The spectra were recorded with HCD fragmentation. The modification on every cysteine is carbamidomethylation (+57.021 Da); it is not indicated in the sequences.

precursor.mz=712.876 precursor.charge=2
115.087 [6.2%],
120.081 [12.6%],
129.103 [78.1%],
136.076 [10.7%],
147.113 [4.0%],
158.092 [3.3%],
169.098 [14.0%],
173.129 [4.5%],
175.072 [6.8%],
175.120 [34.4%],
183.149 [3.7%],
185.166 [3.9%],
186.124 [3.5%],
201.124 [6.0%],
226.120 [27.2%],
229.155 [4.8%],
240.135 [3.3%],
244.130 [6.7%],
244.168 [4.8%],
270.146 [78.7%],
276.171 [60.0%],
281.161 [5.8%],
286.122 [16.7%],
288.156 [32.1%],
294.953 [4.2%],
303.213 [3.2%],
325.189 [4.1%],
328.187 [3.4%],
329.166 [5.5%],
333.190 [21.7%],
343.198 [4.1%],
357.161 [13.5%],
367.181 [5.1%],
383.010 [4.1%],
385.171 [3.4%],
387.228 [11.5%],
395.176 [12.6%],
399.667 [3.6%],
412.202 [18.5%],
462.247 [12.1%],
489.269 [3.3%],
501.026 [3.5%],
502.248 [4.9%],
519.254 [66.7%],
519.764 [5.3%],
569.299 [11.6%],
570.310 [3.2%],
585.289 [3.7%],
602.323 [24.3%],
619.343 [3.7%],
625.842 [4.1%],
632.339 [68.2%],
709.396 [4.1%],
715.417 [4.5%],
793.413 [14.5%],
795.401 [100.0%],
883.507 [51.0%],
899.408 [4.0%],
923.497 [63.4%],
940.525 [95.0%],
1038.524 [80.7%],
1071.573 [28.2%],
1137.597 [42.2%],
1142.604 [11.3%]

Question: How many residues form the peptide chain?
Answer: Residues: 13.

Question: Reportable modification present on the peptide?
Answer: None.

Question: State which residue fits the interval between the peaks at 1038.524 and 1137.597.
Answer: The interval measures 99.073 and matches valine (V), residue mass 99.068.

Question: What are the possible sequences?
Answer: SSIVDKYIGESAR
P(correct): 0.99

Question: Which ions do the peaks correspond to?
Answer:
136.076	immonium Y
158.092	y1-17
173.129	internal-SI-28
175.072	b2
175.120	y1
201.124	internal-SI
244.130	internal-DK
270.146	b3-18
288.156	b3
328.187	internal-IVD
333.190	y3
343.198	internal-VDK
387.228	b4
462.247	y8^2
502.248	b5
519.254	y5
519.764	y9^2
569.299	y10^2
625.842	y11^2
632.339	y6
793.413	b7
795.401	y7
923.497	y8
1038.524	y9
1137.597	y10

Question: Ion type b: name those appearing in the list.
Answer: b2, b3, b4, b5 and b7.

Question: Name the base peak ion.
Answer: Ion: y7. m/z: 795.401. Corresponds to the last 7 residues (YIGESAR), charge 1+.

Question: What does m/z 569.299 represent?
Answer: Assignment for m/z 569.299: y10^2, i.e. the last 10 residues (VDKYIGESAR), charge 2+.